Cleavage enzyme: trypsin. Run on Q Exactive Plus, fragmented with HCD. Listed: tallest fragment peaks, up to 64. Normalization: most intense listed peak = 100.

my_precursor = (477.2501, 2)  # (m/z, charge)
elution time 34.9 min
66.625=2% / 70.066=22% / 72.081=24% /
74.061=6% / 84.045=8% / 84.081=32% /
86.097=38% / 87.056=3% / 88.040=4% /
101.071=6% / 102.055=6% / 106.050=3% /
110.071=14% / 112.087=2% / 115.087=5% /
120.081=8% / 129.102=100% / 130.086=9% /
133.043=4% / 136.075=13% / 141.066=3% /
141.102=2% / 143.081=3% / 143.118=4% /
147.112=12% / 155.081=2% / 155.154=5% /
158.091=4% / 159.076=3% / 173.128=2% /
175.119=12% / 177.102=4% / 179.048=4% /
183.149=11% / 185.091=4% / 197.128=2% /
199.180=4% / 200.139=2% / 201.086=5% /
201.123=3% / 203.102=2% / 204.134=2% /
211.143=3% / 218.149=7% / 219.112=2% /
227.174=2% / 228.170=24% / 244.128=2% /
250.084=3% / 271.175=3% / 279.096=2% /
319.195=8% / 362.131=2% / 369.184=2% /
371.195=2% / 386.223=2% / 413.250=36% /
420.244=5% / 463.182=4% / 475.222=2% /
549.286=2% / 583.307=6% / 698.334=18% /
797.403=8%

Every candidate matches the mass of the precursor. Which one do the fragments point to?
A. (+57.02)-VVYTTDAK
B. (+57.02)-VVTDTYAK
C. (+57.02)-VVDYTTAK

C, which is (+57.02)-VVDYTTAK.

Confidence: 0.90
Matched peaks:
147.112 y1
218.149 y2
319.195 y3
420.244 y4
583.307 y5
698.334 y6
797.403 y7
371.195 b3
130.086 y1-17
200.139 y2-18
201.123 y2-17
129.102 a1
228.170 a2
185.091 internal TT-18
203.102 internal TT
279.096 internal DY
72.081 immonium V
74.061 immonium T
84.081 immonium K-17
88.040 immonium D
136.075 immonium Y